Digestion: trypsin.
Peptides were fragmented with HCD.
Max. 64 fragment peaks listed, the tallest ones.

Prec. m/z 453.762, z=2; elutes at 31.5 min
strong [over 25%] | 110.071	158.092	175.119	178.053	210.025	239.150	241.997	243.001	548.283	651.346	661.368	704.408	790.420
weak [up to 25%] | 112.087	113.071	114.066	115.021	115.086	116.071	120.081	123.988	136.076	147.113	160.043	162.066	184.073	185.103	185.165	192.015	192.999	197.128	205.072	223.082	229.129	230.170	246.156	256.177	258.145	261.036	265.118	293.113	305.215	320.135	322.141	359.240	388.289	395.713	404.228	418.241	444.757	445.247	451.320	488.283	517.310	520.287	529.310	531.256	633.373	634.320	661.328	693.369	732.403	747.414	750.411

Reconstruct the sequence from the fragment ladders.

With a charge of 2+, the precursor at m/z 453.762 amounts to 905.509 Da as a neutral molecule.

From a start of water plus a proton (19.018), the y ions read from the C-terminal end:
y1 175.119: +156.101 = R
y2 246.156: +71.037 = A
y3 359.240: +113.084 = L/I
y4 488.283: +129.043 = E
y5 651.346: +163.063 = Y
MH+ - last y ion: 255.17 = maybe R + V; order not shown

b series, read from the N-terminus, starting from a proton (1.007):
b2 256.177: +255.170 = maybe R + V; order not shown
b4 548.283: +292.106 = maybe E + Y; order not shown
b5 661.368: +113.085 = L/I
b6 732.403: +71.035 = A
Whole peptide (MH+, less water) minus the last b ion: 156.10 = R

The steps fix <gap 255.170>YELAR, where a mass stands for residues that they leave open. I and L are not distinguished.

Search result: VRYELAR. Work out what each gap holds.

VR accounts for the 255.170 gap (calc. 255.170).
Peptide mass: 905.508 Da (calculated).

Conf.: confident, 99%
Annotated peaks: {"y5+": 651.346, "y1+": 175.119, "b4+": 548.283, "b2-NH3+": 239.150, "y6-NH3+": 790.420, "b5+": 661.368, "a6+": 704.408, "y1-NH3+": 158.092, "imm. Y": 136.076, "b6+": 732.403, "imm. R-NH3": 112.087, "y3+": 359.240, "y4+": 488.283, "a5+": 633.373, "y6-NH3++": 395.713, "y2-NH3+": 229.129, "b2+": 256.177, "a4+": 520.287, "internal YE": 293.113, "y6++": 404.228, "p-NH3++": 445.247, "y2+": 246.156, "y5-NH3+": 634.320, "p-H2O++": 444.757, "b4-NH3+": 531.256, "internal YE-CO": 265.118}